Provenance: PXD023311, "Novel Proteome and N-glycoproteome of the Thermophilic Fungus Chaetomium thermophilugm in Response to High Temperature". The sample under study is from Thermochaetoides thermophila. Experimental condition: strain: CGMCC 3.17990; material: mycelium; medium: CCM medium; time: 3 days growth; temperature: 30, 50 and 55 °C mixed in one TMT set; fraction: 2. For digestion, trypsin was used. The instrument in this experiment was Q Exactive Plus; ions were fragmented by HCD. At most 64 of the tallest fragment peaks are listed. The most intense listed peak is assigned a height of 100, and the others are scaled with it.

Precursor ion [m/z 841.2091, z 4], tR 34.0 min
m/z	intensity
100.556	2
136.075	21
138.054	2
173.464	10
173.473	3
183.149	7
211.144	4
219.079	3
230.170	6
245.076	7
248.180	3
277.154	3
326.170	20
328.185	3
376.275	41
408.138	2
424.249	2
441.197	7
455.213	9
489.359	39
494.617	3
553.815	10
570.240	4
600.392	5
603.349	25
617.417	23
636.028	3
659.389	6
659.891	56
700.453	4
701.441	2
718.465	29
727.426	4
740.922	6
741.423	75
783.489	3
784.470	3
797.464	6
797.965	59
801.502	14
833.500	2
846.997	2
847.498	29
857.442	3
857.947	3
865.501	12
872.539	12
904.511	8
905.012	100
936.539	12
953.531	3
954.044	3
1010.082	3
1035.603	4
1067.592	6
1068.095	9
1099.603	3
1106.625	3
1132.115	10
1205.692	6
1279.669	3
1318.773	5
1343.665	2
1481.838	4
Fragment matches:
b11²⁺: 905.012
b8²⁺: 741.423
b9²⁺: 797.965
b7²⁺: 659.891
y1: 376.275
y2: 489.359
b10²⁺: 847.498
y4: 718.465
b6²⁺: 603.349
y3: 617.417
immonium Y: 136.075
DPI internal: 326.170
y5-CH4SO: 801.502
y5: 865.501
y6-CH4SO: 872.539
y6: 936.539
b5²⁺: 553.815
b15²⁺: 1132.115
PIDE internal: 455.213
b14²⁺ isotope: 1068.095
DPID internal: 441.197
DE internal: 245.076
PI-CO internal: 183.149
whole tag: 230.170
b14²⁺: 1067.592
b6: 1205.692
y3-NH3: 600.392
b7: 1318.773
y7-CH4SO: 1035.603
PI internal: 211.144
b8: 1481.838
y4-H2O: 700.453
AM(+15.99) internal: 219.079
LVD internal: 328.185
y7: 1099.603
b12²⁺: 953.531
b13²⁺: 1010.082
b5: 1106.625
y9-CH4SO: 1279.669
LY internal: 277.154
y5-H2O²⁺: 424.249
y4-NH3: 701.441
DEY internal: 408.138
y9: 1343.665
Shortlist:
- (+229.16)-EK(+229.16)NFEVLYLVDPIDEYAM(+15.99)TQLK(+229.16) (prob. 99%)
Mods: a TMT 6/10/11-plex tag on the N-terminus, a TMT 6/10/11-plex tag on K2, oxidation on M18 and a TMT 6/10/11-plex tag on K22
Calculated monoisotopic mass: 3360.8136 Da
Error: -1.9 ppm
Intensity explained: 90%
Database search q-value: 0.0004
Species: Chaetomium thermophilum
Neutral mass: 3360.807 Da